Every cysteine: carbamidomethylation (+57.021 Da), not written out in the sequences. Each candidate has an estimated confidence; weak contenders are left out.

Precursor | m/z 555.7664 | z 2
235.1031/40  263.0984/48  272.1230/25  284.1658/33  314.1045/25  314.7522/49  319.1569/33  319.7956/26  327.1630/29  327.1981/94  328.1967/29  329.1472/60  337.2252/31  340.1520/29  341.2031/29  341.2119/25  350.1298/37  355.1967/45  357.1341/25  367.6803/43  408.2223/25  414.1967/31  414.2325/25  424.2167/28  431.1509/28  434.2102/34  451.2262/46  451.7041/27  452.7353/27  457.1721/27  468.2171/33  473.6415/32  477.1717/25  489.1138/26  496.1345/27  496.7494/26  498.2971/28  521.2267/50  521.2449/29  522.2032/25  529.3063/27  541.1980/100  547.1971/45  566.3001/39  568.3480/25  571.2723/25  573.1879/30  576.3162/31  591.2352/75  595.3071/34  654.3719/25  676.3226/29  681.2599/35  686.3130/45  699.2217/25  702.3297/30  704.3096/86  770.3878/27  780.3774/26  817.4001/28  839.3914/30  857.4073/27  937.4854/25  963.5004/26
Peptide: DFSPSGILGAF (long shot)
Precursor neutral mass: 1109.518 Da
Ions assigned:
b2: 263.0984
b3: 350.1298
b6: 591.2352
b8: 817.4001
b7-H2O: 686.3130
a2: 235.1031

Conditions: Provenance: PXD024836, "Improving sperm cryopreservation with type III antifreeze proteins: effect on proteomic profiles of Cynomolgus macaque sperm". Conditions of this sample: organism: Macaca fascicularis; material: sperm. Digestion: trypsin. What were the spectra measured on? timsTOF Pro.